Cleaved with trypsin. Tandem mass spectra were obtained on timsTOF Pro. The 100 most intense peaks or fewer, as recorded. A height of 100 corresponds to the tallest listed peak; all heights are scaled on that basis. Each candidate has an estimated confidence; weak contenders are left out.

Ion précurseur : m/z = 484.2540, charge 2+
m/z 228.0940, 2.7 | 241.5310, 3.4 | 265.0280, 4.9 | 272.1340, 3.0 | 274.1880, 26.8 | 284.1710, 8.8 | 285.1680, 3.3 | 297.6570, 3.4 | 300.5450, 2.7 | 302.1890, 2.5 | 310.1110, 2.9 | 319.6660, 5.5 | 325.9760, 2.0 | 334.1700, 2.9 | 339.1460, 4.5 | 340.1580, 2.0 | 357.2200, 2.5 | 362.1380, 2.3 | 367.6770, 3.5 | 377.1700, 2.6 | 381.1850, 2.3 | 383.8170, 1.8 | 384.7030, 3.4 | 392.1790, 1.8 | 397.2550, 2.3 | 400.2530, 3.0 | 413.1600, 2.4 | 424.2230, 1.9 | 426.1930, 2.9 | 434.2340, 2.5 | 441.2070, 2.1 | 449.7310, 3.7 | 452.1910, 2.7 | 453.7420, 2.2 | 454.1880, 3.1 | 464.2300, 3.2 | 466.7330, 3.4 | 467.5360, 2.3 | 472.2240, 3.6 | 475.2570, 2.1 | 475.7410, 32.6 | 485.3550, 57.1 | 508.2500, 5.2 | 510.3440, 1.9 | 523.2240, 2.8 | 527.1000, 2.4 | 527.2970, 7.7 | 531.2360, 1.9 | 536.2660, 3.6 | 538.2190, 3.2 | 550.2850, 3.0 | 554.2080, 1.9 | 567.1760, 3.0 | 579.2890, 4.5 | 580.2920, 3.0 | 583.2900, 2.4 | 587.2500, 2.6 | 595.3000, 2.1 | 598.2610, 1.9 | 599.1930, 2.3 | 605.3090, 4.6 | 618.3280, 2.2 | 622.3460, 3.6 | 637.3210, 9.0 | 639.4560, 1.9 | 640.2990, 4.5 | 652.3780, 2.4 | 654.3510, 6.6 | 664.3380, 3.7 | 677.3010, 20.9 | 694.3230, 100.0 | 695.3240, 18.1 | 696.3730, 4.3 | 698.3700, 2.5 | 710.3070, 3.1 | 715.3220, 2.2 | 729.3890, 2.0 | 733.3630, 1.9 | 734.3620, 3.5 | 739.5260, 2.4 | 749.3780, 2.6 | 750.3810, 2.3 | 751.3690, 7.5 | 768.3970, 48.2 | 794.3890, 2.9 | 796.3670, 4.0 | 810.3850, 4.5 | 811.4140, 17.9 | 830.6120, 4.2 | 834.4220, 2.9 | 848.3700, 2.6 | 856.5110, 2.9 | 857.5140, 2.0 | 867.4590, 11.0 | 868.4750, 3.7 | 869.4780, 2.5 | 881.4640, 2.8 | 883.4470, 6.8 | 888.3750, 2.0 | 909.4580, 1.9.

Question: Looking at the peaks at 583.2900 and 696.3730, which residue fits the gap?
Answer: Peak-to-peak difference 113.0830; matches leucine or isoleucine (L/I), residue mass 113.0841.

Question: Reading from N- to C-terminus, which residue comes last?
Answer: Arginine [R].

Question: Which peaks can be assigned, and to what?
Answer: 272.13: b2; 274.19: y2; 310.11: internal-GHD; 339.15: b6-NH3++; 357.22: a3; 424.22: b4-H2O; 475.26: p-H2O++; 475.74: p-NH3++; 508.25: y4-H2O; 579.29: b5; 580.29: b5 isotope; 583.29: y5; 677.30: b6-NH3; 694.32: b6; 695.32: b6 isotope; 696.37: y6; 794.39: y7-NH3; 811.41: y7

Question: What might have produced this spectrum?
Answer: RDLGHDVR - 90%

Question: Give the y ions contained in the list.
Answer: y2, y5, y6 and y7.